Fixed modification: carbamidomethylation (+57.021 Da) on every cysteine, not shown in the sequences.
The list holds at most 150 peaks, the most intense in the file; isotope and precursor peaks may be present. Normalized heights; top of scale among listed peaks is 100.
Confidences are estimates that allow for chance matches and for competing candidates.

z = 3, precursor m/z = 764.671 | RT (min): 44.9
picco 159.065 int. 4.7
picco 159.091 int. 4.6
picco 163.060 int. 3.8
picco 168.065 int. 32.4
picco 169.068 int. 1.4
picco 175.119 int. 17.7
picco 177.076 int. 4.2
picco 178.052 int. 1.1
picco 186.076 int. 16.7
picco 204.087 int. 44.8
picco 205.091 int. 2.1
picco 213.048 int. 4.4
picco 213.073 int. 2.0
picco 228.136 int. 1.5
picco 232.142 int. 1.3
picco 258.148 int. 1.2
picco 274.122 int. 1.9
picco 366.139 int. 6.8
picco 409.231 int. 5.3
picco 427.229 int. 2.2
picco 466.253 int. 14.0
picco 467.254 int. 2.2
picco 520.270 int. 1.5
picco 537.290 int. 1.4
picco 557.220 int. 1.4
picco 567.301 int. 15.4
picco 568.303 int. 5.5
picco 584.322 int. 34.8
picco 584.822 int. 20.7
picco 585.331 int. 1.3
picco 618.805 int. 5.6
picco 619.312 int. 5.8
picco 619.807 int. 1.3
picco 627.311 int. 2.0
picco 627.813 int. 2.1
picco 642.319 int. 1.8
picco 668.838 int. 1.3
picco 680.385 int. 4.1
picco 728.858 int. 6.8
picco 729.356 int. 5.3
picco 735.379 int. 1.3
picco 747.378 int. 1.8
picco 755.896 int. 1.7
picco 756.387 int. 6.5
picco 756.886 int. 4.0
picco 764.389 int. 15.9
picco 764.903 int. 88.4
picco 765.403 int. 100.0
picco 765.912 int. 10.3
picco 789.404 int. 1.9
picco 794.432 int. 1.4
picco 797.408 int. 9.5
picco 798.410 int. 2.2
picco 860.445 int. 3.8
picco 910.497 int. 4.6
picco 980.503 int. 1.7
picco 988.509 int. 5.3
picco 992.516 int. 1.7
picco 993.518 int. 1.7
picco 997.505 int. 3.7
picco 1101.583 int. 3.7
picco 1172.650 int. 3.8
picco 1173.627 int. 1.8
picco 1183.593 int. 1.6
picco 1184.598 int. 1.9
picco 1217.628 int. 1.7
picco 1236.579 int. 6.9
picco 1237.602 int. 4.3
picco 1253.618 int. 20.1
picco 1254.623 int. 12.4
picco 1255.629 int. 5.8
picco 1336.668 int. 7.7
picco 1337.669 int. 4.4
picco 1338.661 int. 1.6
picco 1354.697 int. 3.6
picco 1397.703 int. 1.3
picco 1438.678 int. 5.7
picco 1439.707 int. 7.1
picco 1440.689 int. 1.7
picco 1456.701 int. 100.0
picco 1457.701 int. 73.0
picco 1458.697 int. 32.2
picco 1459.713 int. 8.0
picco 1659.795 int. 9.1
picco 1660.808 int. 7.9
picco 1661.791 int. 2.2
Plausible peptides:
* AAMWNITGPHR carrying about 1038 Da of N-glycan of unsettled composition | 0.90
Fragment assignments:
ion	m/z
Imm-W	159.091
HexNAc-2H2O oxonium	168.065
HexNAc-2H2O oxonium 13C	169.068
y1	175.119
HexNAc-H2O oxonium	186.076
HexNAc oxonium	204.087
HexNAc oxonium 13C	205.091
internal NI	228.136
b3	274.122
HexHexNAc oxonium	366.139
y3	409.231
y4	466.253
y4 13C	467.254
b5-NH3	557.220
y5	567.301
y5 13C	568.303
Y0(2+)	627.311
Y0(2+) 13C	627.813
y6	680.385
Y1(2+)	728.858
Y1(2+) 13C	729.356
y7	794.432
y8	980.503
Y0	1253.618
Y0 13C	1254.623
Y0 13C2	1255.629
Y1	1456.701
Y1 13C	1457.701
Y1 13C2	1458.697
Y1 13C3	1459.713
Y2	1659.795
Y2 13C	1660.808

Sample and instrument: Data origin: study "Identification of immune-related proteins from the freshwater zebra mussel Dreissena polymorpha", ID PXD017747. organism=Dreissena polymorpha. Digestion was done with trypsin. For these measurements the instrument was Q Exactive HF.